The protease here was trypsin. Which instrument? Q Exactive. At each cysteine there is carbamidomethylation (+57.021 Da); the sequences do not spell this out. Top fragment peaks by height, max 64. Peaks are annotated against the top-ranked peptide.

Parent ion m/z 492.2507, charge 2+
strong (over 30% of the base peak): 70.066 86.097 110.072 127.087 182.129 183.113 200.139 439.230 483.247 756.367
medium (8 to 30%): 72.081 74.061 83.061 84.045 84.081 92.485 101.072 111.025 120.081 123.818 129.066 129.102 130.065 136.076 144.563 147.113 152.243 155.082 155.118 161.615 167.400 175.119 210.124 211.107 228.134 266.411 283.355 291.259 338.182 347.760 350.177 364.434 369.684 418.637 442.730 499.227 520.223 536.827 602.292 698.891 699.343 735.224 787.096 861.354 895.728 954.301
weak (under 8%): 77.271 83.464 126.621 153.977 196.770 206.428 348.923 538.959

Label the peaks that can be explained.
y1 +R 175.119, y2 +Y 338.182, y3 +T 439.230, y4 +Y 602.292, y5 +P 699.343, y5^2+ 350.177, y6 +G 756.367, b2 +QV 228.134, y6-18^2+ 369.684, b2-18 210.124, b2-17 211.107, a1 101.072, a2 200.139, parent-18^2+ 483.247, imm. P 70.066, imm. V 72.081, imm. T 74.061, imm. Q-17 84.045, imm. Y 136.076

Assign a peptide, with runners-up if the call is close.
QVGPYTYR
How sure: 99%

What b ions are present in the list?
b2.

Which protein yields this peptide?
Lysosome membrane protein 2 (LOC127370461, A0A8C4F2D3), residues 87 to 94.